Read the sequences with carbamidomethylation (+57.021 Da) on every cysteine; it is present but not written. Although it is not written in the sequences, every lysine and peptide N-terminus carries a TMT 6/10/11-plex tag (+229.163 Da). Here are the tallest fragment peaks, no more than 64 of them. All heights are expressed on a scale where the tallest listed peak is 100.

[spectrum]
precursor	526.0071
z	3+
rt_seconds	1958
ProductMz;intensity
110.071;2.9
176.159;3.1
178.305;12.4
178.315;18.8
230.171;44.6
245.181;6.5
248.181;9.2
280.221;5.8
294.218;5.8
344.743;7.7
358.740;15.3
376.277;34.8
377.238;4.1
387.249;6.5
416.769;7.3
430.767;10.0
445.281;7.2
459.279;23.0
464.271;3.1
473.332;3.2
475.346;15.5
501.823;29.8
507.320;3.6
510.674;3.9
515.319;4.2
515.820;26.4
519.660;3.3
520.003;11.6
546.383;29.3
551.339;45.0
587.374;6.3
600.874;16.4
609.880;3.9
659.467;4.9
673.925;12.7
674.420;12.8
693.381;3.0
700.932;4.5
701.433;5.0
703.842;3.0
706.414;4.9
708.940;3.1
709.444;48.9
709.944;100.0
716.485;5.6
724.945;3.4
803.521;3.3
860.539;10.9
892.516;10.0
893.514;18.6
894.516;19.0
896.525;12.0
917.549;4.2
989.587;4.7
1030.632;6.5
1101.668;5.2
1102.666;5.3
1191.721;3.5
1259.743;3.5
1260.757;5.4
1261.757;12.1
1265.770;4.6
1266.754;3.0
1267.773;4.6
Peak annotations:
- 376.277: y1 +K
- 475.346: y2 +V
- 546.383: y3 +A
- 659.467: y4 +I
- 803.521: y6 +SG
- 989.587: y8 +EG
- 294.218: b1^2+ +K
- 358.740: b2^2+ +E
- 387.249: b3^2+ +G
- 430.767: b4^2+ +S
- 917.549: b5 +G
- 459.279: b5^2+
- 1030.632: b6 +I
- 515.820: b6^2+
- 1101.668: b7 +A
- 551.339: b7^2+
- 600.874: b8^2+ +V
- 520.003: parent-18^3+
- 230.171: tag ion
- 1102.666: b7 isotope
Peptide call: KEGSGIAVK (99%)
Mods: only the fixed ones
Precursor mass error: +1.9 ppm
Bond coverage: 8 of 8
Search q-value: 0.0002
Neutral mass: 1574.999 Da
Order taken from the database: none

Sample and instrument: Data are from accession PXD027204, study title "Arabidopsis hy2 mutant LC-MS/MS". Organism(s): Arabidopsis thaliana. The protease used was trypsin. Instrument used: Orbitrap Fusion Lumos. Fragmentation used: HCD.